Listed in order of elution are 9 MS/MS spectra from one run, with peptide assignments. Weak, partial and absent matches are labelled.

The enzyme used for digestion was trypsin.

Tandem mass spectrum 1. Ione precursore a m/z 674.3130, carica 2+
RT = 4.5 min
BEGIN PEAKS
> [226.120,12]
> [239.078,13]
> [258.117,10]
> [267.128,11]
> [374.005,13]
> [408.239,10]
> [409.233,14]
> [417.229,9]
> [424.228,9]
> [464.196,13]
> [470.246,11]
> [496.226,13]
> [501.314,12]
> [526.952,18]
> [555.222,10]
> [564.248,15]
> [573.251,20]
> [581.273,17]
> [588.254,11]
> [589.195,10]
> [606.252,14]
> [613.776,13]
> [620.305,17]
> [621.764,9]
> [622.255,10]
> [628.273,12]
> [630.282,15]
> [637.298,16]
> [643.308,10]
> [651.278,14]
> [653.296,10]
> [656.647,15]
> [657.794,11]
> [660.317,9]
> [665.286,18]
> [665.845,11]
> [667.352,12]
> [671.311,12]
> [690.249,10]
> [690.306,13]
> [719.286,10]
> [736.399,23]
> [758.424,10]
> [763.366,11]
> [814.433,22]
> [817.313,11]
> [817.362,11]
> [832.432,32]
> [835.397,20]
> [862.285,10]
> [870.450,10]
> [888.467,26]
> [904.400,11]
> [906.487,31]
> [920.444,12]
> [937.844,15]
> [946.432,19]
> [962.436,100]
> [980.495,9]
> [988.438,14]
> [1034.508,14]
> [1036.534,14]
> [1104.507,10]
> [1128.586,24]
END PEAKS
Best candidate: unidentified

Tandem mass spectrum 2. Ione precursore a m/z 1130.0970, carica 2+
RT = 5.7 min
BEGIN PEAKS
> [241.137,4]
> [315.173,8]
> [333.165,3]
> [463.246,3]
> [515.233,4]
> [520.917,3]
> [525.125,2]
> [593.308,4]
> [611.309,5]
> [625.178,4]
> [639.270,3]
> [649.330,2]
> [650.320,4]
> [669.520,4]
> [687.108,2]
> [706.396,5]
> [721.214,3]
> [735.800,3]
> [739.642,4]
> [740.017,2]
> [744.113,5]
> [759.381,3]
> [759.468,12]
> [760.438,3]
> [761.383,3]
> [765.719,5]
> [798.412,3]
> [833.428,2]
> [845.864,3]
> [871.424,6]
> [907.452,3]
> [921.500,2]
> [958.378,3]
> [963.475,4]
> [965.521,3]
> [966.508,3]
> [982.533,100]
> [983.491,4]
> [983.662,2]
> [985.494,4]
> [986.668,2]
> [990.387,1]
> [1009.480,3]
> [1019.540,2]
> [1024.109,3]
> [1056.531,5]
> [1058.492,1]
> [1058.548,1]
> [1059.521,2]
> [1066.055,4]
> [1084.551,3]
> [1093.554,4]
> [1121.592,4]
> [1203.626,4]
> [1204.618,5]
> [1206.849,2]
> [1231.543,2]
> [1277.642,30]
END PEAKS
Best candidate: none found

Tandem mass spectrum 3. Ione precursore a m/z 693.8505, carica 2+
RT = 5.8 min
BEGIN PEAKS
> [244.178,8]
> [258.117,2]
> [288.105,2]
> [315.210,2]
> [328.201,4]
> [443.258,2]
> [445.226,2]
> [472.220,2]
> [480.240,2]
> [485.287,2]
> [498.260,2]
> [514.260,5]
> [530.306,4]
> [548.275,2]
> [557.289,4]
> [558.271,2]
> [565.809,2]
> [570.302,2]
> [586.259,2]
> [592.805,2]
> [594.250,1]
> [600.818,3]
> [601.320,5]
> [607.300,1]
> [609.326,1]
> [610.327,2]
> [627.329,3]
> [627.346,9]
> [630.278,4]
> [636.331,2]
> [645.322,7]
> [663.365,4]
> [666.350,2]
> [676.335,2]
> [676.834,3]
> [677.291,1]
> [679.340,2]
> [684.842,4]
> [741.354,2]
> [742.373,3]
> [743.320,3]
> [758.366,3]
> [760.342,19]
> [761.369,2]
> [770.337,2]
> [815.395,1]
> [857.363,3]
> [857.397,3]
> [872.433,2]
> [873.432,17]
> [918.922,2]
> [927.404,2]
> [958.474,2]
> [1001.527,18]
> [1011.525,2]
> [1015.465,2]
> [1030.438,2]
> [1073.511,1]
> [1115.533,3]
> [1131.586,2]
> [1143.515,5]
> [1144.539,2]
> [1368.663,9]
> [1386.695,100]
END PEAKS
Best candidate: unknown

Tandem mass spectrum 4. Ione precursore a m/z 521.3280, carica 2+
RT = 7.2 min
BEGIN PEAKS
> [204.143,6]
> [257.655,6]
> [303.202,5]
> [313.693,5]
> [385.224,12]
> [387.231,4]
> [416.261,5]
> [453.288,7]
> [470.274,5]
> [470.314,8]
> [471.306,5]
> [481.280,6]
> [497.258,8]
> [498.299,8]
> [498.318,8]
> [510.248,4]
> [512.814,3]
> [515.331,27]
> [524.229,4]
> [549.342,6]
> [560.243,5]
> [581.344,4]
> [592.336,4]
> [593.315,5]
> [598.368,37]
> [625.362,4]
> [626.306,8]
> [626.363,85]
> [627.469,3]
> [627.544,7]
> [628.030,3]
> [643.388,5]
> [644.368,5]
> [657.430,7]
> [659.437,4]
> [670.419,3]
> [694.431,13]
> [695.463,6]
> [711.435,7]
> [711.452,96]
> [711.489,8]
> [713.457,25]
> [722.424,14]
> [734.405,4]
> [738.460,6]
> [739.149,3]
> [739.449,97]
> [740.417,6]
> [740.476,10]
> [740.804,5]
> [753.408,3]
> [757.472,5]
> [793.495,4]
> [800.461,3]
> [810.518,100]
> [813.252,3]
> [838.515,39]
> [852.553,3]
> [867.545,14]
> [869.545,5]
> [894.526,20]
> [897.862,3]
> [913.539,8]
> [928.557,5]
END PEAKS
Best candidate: LRDLQLVGK
Assignment confidence: 75%
Next best: anything else [25%]
Assigned peaks: y_3 (303.202), y_6 (657.430), y_8 (928.557), b_3 (385.224), b_4 (498.299), b_5 (626.363), b_6 (739.449), b_7 (838.515), b_4-NH3 (481.280), b_6-NH3 (722.424), a_5 (598.368), a_6 (711.452), a_7 (810.518), precursor-NH3^2+ (512.814)

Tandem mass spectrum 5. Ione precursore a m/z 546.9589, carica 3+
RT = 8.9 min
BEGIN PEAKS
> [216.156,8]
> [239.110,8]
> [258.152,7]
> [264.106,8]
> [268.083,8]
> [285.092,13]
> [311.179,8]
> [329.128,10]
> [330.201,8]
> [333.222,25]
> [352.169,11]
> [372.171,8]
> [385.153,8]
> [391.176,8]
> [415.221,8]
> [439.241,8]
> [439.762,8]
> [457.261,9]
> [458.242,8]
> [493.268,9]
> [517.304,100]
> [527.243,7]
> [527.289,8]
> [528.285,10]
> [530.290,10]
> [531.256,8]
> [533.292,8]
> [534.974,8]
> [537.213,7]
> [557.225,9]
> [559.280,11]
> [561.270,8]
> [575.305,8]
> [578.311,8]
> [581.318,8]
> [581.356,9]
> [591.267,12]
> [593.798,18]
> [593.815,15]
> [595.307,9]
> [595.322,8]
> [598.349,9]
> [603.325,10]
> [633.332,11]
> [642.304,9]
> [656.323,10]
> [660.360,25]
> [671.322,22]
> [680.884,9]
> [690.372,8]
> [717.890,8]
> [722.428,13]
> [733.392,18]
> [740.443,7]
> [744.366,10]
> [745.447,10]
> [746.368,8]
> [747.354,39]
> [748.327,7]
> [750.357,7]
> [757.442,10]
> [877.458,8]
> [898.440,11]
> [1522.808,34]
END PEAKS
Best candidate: no confident match

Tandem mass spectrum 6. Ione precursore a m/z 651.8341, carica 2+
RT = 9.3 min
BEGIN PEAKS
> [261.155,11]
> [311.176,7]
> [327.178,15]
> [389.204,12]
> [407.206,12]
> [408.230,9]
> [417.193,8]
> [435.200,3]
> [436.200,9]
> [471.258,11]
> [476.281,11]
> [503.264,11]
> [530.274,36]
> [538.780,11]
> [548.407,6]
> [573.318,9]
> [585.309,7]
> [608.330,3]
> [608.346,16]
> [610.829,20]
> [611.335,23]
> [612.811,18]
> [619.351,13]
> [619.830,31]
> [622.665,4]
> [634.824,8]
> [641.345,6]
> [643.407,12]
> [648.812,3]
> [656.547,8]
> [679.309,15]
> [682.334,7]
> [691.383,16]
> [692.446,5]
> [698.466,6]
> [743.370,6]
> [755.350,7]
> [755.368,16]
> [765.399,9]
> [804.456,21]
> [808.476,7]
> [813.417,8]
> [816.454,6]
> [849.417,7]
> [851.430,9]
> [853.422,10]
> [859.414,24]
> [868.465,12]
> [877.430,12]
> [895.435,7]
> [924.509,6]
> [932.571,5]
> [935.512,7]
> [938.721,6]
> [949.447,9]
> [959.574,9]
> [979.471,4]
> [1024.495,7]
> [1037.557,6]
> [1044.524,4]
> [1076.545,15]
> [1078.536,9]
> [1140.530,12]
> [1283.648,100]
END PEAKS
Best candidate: EPAHLM(ox)SLFGGK
Assignment confidence: 90%
Error: +7.5 ppm
Assigned peaks: y_3 (261.155), y_4 (408.230), y_6 (608.346), y_7 (755.368), y_8 (868.465), y_9^2+ (503.264), y_10 (1076.545), y_10^2+ (538.780), b_4 (435.200), b_8 (895.435), y_7-CH4SO (691.383), y_8-NH3 (851.430), b_4-H2O (417.193), b_5-H2O (530.274), b_8-H2O (877.430), b_9-H2O (1024.495), a_4 (407.206), precursor-CH4SO^2+ (619.830)

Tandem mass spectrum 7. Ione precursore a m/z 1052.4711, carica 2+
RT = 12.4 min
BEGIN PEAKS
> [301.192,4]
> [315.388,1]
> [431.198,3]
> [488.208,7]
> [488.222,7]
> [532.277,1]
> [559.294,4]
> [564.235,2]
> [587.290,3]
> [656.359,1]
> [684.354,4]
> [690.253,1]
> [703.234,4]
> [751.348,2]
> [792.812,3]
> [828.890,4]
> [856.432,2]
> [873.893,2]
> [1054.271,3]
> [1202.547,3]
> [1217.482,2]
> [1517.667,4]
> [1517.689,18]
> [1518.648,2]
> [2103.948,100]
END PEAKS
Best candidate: (pyro)-QTFAGVPSMESGSGEAFHPGK
Assignment confidence: 90%
Error: -4.3 ppm
Assigned peaks: y_3 (301.192), y_6 (656.359), y_12 (1202.547), y_15 (1517.667), b_4 (431.198), b_5 (488.208), b_6 (587.290), b_7 (684.354), y_17-NH3^2+ (828.890), a_6 (559.294)

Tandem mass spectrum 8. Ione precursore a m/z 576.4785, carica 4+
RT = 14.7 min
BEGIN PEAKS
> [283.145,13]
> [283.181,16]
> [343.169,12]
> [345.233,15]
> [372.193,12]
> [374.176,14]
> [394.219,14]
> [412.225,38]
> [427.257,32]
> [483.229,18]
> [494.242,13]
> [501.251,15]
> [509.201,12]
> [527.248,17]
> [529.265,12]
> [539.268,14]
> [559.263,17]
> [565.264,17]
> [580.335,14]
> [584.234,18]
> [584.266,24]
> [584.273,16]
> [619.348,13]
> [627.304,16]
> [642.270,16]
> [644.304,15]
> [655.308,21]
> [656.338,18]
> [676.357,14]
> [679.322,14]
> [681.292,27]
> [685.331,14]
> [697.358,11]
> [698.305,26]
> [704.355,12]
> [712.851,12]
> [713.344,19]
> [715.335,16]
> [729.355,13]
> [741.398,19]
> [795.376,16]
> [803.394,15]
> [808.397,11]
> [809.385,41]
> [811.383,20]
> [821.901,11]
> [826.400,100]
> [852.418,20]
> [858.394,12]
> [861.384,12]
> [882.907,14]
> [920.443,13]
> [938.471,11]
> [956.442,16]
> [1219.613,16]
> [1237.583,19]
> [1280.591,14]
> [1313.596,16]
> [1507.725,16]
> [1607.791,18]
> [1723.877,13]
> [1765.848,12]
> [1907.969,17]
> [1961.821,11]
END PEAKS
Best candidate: no peptide assigned

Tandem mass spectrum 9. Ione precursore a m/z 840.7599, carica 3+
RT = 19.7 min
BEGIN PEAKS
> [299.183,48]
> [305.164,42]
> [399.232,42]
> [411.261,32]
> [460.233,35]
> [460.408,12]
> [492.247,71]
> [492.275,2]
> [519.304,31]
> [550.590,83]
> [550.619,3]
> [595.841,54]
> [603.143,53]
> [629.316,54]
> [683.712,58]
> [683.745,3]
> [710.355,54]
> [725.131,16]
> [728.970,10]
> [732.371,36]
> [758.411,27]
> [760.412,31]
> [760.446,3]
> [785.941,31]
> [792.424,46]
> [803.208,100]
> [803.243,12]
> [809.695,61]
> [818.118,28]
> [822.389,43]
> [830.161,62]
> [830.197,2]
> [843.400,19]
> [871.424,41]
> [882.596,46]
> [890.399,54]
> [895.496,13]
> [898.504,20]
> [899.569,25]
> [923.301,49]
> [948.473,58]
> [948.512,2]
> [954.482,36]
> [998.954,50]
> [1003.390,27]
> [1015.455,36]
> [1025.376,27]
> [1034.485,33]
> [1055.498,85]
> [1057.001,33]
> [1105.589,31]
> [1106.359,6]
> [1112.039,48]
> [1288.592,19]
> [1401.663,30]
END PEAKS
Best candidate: no peptide assigned